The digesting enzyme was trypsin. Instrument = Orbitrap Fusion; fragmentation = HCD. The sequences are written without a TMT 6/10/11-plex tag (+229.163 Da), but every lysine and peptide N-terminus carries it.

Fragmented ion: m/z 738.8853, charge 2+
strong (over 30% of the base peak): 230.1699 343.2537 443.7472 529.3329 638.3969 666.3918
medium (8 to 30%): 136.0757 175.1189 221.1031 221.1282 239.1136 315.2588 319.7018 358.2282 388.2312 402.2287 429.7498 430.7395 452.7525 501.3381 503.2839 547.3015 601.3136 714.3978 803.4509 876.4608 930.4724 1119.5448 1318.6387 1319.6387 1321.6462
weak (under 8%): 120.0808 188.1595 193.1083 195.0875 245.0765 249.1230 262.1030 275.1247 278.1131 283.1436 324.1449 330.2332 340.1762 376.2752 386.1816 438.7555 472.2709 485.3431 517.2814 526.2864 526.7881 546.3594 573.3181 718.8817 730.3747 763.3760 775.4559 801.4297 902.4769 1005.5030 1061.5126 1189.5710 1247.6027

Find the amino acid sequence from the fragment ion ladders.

Neutral precursor mass: 1475.756 Da, from m/z 738.8853 at charge 2+.

y series, reading in from the C-terminus, initial value water plus a proton (19.018):
y1 175.1189: +156.1011 = R
y? 547.3015: +372.1826 = a gap, not read here
y? 763.3760: +216.0745 = a gap that may be C + L/I, or D + T, or E + S (this step gives no order)
y? 876.4608: +113.0848 = L/I
y? 1005.5030: +129.0422 = E
y? 1119.5448: +114.0418 = N
Last y -> MH+ (whole peptide): 357.22 = Q with the terminal +229.16

Start at 1.007 (a proton) and follow the b series from the N-terminus:
b1 358.2282: +357.2209 = Q with the terminal +229.16
b2 472.2709: +114.0427 = N
b3 601.3136: +129.0427 = E
b4 714.3978: +113.0842 = L/I
b5 801.4297: +87.0319 = S
b6 930.4724: +129.0427 = E
b7 1061.5126: +131.0402 = M
b8 1189.5710: +128.0584 = Q
Gap from the last b ion to MH+ - H2O: 269.18 = a gap that may be L/I + R (this step gives no order)

Given the precursor mass, the b ion at 1189.5710 and the y ion at 175.1189 break bonds that are 113.08 apart: L/I

The matching sequence is QNELSEMQIR, which has a calculated mass of 1475.761 Da. These steps cannot tell L from I.

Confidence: 0.99
Explained peaks:
- y1+, 175.12
- cleaved tag, 230.17
- a1+, 330.23
- b1+, 358.23
- b2+, 472.27
- y4+, 547.30
- a3+, 573.32
- b3+, 601.31
- b4+, 714.40
- precursor-NH3++, 730.37
- y6+, 763.38
- b5+, 801.43
- y7+, 876.46
- a6+, 902.48
- b6+, 930.47
- y8+, 1005.50
- b7+, 1061.51
- y9+, 1119.54
- b8+, 1189.57